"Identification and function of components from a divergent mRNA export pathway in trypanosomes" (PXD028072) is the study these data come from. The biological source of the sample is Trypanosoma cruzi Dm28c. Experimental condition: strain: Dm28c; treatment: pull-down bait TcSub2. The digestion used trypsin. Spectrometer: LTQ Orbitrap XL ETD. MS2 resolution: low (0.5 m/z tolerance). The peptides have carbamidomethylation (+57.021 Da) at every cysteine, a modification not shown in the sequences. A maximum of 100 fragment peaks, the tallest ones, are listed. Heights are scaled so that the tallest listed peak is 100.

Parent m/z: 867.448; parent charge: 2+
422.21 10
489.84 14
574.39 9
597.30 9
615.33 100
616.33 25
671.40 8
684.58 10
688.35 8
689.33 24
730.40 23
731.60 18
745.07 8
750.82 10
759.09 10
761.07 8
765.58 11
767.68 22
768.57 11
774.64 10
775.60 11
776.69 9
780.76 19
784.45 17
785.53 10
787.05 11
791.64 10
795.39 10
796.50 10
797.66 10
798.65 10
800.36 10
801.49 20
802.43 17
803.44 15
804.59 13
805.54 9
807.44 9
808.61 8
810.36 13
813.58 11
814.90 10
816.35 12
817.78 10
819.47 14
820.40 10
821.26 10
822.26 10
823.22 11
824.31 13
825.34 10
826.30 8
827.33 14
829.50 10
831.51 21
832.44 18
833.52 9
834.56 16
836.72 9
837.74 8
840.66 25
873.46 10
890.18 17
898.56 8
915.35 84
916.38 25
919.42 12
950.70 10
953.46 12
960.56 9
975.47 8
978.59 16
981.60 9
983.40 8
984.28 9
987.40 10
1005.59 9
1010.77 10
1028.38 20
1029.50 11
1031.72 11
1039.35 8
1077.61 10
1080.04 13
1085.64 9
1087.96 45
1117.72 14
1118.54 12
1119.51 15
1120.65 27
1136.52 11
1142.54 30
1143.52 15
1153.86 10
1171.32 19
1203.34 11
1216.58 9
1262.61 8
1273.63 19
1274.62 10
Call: TVLFMNLANDPTIER (0.99)
PTMs: none
Elemental formula: C76H124N20O24S
Explained intensity: 32%
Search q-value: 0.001
From protein: Vacuolar ATP synthase subunit b (TCDM_06395, V5BL70)
Taxon: Trypanosoma cruzi
Observed mass: 1732.881 Da
Fragment annotation: {"615.33": "y5", "616.33": "y5 isotope", "688.35": "b6-H2O", "689.33": "b6-NH3", "730.40": "y6", "801.49": "b7-H2O", "819.47": "b7", "873.46": "b8-NH3", "898.56": "y8-NH3", "915.35": "y8", "916.38": "y8 isotope", "1028.38": "y9", "1029.50": "y9 isotope", "1119.51": "b10", "1142.54": "y10", "1143.52": "y10 isotope", "1216.58": "b11", "1273.63": "y11", "1274.62": "y11 isotope"}